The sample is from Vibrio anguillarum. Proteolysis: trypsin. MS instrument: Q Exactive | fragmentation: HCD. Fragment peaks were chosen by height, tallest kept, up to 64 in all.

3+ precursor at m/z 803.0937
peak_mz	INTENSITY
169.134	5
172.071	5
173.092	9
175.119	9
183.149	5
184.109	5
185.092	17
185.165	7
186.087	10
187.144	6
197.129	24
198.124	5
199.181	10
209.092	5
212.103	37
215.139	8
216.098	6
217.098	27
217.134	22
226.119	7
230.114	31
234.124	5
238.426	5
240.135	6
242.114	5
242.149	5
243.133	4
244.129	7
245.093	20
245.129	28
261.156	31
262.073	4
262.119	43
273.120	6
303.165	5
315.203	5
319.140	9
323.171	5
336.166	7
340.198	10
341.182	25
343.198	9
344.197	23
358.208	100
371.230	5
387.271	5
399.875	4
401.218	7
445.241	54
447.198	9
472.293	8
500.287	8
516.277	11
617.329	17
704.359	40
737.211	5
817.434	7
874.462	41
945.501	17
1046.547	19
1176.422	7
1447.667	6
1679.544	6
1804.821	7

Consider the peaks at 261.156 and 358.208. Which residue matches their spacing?
The gap is 97.052, which matches proline (P), residue mass 97.053.

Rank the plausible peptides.
FNGQSSKPFVGVLTAGISTASPNK (confidence 99%)

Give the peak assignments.
172.071: int. NG
173.092: int. TA
184.109: int. PN-CO
185.092: int. SP
186.087: int. GQ
187.144: int. LT-CO
197.129: int. LT-H2O
212.103: int. PN
215.139: int. LT
216.098: int. QS
217.134: int. PF-CO
230.114: int. TAG
234.124: a2+
242.149: int. AGI
244.129: y2-NH3+
245.093: b2-NH3+
245.129: int. PF
261.156: y2+
262.119: b2+
273.120: int. GQS
303.165: int. SSK
319.140: b3+
340.198: y3-H2O+
341.182: y3-NH3+
343.198: int. LTAG
344.197: int. PFV
358.208: y3+
371.230: int. GVLT
401.218: int. PFVG
445.241: y4+
447.198: b4+
472.293: int. KPFV
500.287: int. PFVGV
516.277: y5+
617.329: y6+
704.359: y7+
817.434: y8+
874.462: y9+
945.501: y10+
1046.547: y11+